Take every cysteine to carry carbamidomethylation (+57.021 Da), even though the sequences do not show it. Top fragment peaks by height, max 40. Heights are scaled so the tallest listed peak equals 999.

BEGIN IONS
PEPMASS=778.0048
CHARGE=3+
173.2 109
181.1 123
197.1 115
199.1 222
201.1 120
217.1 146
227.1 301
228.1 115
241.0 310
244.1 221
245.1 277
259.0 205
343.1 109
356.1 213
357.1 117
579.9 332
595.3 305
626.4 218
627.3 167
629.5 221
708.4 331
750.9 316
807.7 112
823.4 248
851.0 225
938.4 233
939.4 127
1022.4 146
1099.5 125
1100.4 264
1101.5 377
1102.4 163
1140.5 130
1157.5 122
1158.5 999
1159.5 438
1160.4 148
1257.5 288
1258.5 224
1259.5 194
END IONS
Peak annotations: 217.1 a(2)+; 227.1 b(2)-H2O+; 241.0 y(3)++; 245.1 b(2)+; 356.1 b(3)-H2O+; 579.9 y(10)++; 595.3 y(5)+; 629.5 y(11)++; 708.4 y(6)+; 750.9 y(13)++; 807.7 y(14)++; 823.4 y(7)+; 851.0 y(15)++; 938.4 y(8)+; 939.4 y(8)+ isotope; 1101.5 y(9)+; 1102.4 y(9)+ isotope; 1140.5 y(10)-H2O+; 1158.5 y(10)+; 1159.5 y(10)+ isotope; 1257.5 y(11)+; 1258.5 y(11)+ isotope
Potential peptides:
#1 EDEEESLNEVGYDDIGGCR[+10.0083]K[+8.0142]	confident
Calculated monoisotopic mass: 2330.9928 Da; Explained intensity: 69%; Backbone bonds with an ion: 12 of 19; Taxon: Homo sapiens; Measured neutral mass: 2330.993 Da

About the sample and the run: Species sampled: Homo sapiens. Spectra from Orbitrap Fusion. MS2 resolution: low (0.5 m/z tolerance).